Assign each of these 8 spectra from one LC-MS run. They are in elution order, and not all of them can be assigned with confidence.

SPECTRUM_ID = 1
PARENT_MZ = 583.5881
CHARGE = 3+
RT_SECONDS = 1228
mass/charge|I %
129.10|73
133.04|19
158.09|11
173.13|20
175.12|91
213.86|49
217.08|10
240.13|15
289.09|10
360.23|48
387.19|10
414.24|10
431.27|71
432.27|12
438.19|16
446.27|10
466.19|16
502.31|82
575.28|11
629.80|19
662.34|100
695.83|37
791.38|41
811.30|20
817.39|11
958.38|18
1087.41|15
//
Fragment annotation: 175.12 -> y(1) | 360.23 -> y(3) | 431.27 -> y(4) | 502.31 -> y(5) | 662.34 -> y(6) | 791.38 -> y(7) | 466.19 -> b(4) | 811.30 -> b(7) | 958.38 -> b(8) | 1087.41 -> b(9) | 158.09 -> y(1)-NH3 | 414.24 -> y(4)-NH3 | 387.19 -> y(7)-H2O^2 | 438.19 -> a(4) | 217.08 -> int SE | 133.04 -> Imm-C(cam)
Shortlist:
* C(pyrocam)KGHSEEFEC(cam)AAGKR - 70%

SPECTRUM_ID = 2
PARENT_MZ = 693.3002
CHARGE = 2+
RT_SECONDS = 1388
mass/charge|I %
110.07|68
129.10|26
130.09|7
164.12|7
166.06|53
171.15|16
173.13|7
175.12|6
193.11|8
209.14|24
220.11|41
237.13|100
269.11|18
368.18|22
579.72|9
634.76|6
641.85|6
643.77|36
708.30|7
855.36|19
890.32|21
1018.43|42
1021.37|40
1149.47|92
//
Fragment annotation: 855.36 -> y(7) | 1018.43 -> y(8) | 1149.47 -> y(9) | 643.77 -> y(10)^2 | 237.13 -> b(2) | 368.18 -> b(3) | 129.10 -> y(1)-H2O | 130.09 -> y(1)-NH3 | 634.76 -> y(10)-H2O^2 | 209.14 -> a(2) | 269.11 -> int HM | 110.07 -> Imm-H
Shortlist:
* VHMYFHSGEEK + a sodium ion in place of a proton (+21.982 Da) (site open) - 90%
Protein's organism: Dreissena polymorpha

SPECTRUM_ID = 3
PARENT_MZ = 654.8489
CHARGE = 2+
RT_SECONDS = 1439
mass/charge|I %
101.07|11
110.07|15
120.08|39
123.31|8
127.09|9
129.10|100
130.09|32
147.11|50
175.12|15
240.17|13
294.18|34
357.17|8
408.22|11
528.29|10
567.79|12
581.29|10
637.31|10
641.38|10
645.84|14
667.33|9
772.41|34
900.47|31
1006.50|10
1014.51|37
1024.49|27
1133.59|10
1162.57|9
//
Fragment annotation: 147.11 -> y(1) | 294.18 -> y(2) | 408.22 -> y(3) | 667.33 -> y(5) | 528.29 -> b(4) | 641.38 -> b(5) | 772.41 -> b(6) | 900.47 -> b(7) | 1014.51 -> b(8) | 581.29 -> b(9)^2 | 129.10 -> y(1)-H2O | 130.09 -> y(1)-NH3 | 1162.57 -> y(9)-NH3 | 645.84 -> precursor-NH3^2 | 101.07 -> Imm-Q | 120.08 -> Imm-F
Shortlist:
* KRNELMQNFK as its M+1 isotope - 99%
Modified residues: none
Explained intensity: 76%
Bonds covered: 6 of 9
Protein's organism: Dreissena polymorpha
Stretches of unproven order: K1-E4

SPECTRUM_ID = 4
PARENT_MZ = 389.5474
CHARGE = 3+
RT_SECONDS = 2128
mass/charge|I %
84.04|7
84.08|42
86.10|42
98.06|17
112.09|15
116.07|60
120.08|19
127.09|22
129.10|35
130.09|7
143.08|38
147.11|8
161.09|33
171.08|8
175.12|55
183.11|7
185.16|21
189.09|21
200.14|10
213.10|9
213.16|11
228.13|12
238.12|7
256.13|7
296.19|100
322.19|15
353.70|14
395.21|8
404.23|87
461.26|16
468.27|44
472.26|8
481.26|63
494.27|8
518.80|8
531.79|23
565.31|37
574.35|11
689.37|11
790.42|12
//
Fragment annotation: 175.12 -> y(1) | 296.19 -> y(4)^2 | 353.70 -> y(5)^2 | 404.23 -> y(6)^2 | 189.09 -> b(2) | 461.26 -> y(3)-NH3 | 574.35 -> y(4)-NH3 | 689.37 -> y(5)-NH3 | 790.42 -> y(6)-NH3 | 481.26 -> y(7)-NH3^2 | 531.79 -> y(8)-NH3^2 | 171.08 -> b(2)-H2O | 161.09 -> a(2) | 86.10 -> Imm-L/I | 112.09 -> Imm-R-NH3 | 120.08 -> Imm-F
Shortlist:
* STK(carb)TDIFRR - 45%
* (carb)-STKTDIFRR - 35%
Same sequence; the site is what is uncertain.

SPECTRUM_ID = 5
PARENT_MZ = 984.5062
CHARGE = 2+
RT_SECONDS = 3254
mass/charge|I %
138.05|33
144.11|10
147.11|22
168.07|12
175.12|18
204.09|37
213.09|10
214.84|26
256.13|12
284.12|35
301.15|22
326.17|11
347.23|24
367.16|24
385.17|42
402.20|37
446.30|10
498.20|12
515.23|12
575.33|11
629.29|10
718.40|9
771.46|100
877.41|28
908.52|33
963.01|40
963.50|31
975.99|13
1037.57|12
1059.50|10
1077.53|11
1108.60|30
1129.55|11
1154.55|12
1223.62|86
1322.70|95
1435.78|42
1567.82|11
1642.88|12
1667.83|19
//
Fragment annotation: 147.11 -> y(1) | 347.23 -> y(3) | 446.30 -> y(4) | 575.33 -> y(5) | 771.46 -> y(7) | 908.52 -> y(8) | 1037.57 -> y(9) | 1108.60 -> y(10) | 1223.62 -> y(11) | 1322.70 -> y(12) | 1435.78 -> y(13) | 718.40 -> y(13)^2 | 301.15 -> b(2) | 402.20 -> b(3) | 284.12 -> b(2)-NH3 | 385.17 -> b(3)-NH3 | 515.23 -> b(4)-H2O | 629.29 -> b(5)-NH3 | 144.11 -> a(1) | 975.99 -> precursor-NH3^2 | 326.17 -> int PVE
Shortlist:
* K(carb)ETMIVDAEHPVEVTVK - 90%
Modified residues: carbamylation on K1
Explained intensity: 64%
Bonds covered: 13 of 16
Protein's organism: Dreissena polymorpha
Stretches of unproven order: K1-E2, P11-V12, T15-V16

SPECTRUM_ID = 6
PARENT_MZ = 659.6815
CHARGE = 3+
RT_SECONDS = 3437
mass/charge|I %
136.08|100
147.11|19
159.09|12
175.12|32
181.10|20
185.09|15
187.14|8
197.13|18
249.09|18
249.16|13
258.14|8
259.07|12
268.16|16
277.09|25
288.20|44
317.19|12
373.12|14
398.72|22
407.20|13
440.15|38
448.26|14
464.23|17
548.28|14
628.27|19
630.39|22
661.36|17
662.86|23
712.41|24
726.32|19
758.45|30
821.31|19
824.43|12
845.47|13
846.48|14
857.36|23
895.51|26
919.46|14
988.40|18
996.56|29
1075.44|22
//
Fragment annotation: 175.12 -> y(1) | 630.39 -> y(6) | 758.45 -> y(7) | 895.51 -> y(8) | 448.26 -> y(8)^2 | 996.56 -> y(9) | 662.86 -> y(13)^2 | 712.41 -> y(14)^2 | 277.09 -> b(2) | 440.15 -> b(3) | 259.07 -> b(2)-H2O | 249.09 -> a(2) | 136.08 -> Imm-Y
Shortlist:
* M(ox)EYIVGGTITHQALATVR as its M+1 isotope - 99%
Modified residues: oxidation on M1
Explained intensity: 46%
Bonds covered: 9 of 17
Protein's organism: Dreissena polymorpha
Stretches of unproven order: M1-E2, G6-I9, A13-V17

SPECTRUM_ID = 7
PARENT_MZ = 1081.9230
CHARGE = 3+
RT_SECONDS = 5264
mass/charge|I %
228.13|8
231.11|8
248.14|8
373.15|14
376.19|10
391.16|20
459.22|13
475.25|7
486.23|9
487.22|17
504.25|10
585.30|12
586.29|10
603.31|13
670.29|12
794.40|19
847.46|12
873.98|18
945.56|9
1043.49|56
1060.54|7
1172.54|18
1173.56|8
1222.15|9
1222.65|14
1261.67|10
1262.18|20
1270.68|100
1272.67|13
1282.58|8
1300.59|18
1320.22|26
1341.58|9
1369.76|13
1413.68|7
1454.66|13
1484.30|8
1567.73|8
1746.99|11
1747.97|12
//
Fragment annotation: 1746.99 -> y(15) | 873.98 -> y(15)^2 | 1060.54 -> y(19)^2 | 1222.15 -> y(22)^2 | 1270.68 -> y(23)^2 | 1320.22 -> y(24)^2 | 1369.76 -> y(25)^2 | 391.16 -> b(3) | 504.25 -> b(4) | 603.31 -> b(5) | 945.56 -> y(8)-NH3 | 1261.67 -> y(23)-H2O^2 | 1262.18 -> y(23)-NH3^2 | 373.15 -> b(3)-H2O | 486.23 -> b(4)-H2O | 487.22 -> b(4)-NH3 | 585.30 -> b(5)-H2O | 586.29 -> b(5)-NH3 | 248.14 -> a(2) | 228.13 -> int LN | 376.19 -> int FDI | 475.25 -> int FDIV | 1222.65 -> y(22)^2 13C
Shortlist:
* QFDIVVPPLLGNSDGEVWAELPPLNPIRR as its M+2 isotope - 90%
Modified residues: none
Explained intensity: 61%
Bonds covered: 7 of 28
Stretches of unproven order: Q1-D3, P8-L10, G11-D14, G15-R29

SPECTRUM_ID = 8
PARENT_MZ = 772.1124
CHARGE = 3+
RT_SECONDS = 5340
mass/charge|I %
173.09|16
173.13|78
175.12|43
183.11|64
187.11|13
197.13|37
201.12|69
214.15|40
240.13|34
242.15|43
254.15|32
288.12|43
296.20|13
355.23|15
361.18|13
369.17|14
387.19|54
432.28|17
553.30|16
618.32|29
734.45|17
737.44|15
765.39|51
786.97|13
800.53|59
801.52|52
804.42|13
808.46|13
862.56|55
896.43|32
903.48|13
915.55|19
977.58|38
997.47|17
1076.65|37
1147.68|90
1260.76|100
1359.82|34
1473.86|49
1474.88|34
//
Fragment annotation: 432.28 -> y(4) | 800.53 -> y(8) | 242.15 -> b(2) | 355.23 -> b(3) | 808.46 -> b(7)-H2O | 214.15 -> a(2)
Shortlist:
* QLLTQLEKMDEAIGVIVTAIK as its M+1 isotope - 60%

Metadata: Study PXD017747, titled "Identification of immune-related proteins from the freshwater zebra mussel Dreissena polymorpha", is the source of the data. Sampled organism(s): Dreissena polymorpha. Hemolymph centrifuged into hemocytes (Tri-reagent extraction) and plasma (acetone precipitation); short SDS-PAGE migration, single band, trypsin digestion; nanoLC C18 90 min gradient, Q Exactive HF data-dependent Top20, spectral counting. Proteins were digested with trypsin. Which instrument? Q Exactive HF.